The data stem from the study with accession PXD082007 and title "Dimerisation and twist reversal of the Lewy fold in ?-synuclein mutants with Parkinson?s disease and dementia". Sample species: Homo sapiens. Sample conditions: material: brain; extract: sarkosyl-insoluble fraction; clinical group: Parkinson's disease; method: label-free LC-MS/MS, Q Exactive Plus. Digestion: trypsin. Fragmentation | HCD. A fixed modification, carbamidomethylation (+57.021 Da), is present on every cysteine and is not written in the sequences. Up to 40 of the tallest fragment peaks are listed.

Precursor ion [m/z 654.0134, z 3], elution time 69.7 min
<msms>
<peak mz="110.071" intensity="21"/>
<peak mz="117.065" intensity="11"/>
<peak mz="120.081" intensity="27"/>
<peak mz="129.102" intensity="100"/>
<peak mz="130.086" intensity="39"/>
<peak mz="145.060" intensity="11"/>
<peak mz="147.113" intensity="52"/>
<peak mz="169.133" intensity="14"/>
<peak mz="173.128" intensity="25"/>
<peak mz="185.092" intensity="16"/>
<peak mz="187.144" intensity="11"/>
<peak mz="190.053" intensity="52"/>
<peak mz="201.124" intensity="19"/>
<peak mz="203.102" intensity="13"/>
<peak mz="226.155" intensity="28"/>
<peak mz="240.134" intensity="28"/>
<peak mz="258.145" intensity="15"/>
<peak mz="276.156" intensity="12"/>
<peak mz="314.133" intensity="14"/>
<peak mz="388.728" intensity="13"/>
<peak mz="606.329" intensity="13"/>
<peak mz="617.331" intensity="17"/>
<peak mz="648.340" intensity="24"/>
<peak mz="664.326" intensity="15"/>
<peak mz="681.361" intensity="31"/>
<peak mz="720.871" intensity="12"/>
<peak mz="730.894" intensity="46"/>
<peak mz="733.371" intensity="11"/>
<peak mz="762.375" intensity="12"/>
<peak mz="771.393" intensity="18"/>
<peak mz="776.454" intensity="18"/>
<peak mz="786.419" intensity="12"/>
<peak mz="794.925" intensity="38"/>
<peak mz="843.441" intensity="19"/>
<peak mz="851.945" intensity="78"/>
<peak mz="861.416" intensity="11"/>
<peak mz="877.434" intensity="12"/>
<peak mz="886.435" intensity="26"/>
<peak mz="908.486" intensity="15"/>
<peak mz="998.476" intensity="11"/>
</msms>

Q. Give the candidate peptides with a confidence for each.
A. GSLNQVQRWDGKETTIK, 99%

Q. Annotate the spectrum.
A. 117.065: a2, 129.102: y1-H2O, 130.086: y1-NH3, 145.060: b2, 147.113: y1, 173.128: internal-SL-CO, 185.092: internal-TT-H2O, 201.124: internal-SL, 203.102: internal-TT, 240.134: b3-H2O, 258.145: b3, 388.728: y7++, 617.331: y10++, 648.340: prec-NH3+++, 681.361: y11++, 730.894: y12++, 776.454: y7, 794.925: y13++, 851.945: y14++, 908.486: y15++

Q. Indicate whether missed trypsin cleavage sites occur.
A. n = 2; after R8 and K12.

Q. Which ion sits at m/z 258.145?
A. m/z 258.145 is due to b3, that is, the first 3 residues (GSL), charge 1+.

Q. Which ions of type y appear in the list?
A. y1, y7, y10, y11, y12, y13, y14 and y15.